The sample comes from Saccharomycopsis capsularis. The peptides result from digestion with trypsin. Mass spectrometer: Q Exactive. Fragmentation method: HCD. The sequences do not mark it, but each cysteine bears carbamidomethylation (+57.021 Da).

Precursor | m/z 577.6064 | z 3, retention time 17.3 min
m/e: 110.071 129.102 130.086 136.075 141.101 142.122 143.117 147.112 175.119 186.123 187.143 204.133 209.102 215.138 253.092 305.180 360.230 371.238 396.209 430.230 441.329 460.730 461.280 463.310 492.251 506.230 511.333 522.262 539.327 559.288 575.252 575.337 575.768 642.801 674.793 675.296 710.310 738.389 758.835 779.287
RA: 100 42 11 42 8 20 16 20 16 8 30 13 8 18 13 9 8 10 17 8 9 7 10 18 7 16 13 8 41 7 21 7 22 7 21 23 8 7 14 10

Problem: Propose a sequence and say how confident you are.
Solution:
  ITPAHDENDYNTGKR (prob. 99%)

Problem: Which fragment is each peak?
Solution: 175.119 is y1, 360.230 is y3, 461.280 is y4, 575.337 is y5, 738.389 is y6, 674.793 is y11++, 710.310 is y12++, 758.835 is y13++, 506.230 is y13+++, 215.138 is b2, 187.143 is a2, 186.123 is GK internal, 209.102 is AH internal, 253.092 is HD internal, 110.071 is immonium H, 136.075 is immonium Y, 675.296 is y11++ M+1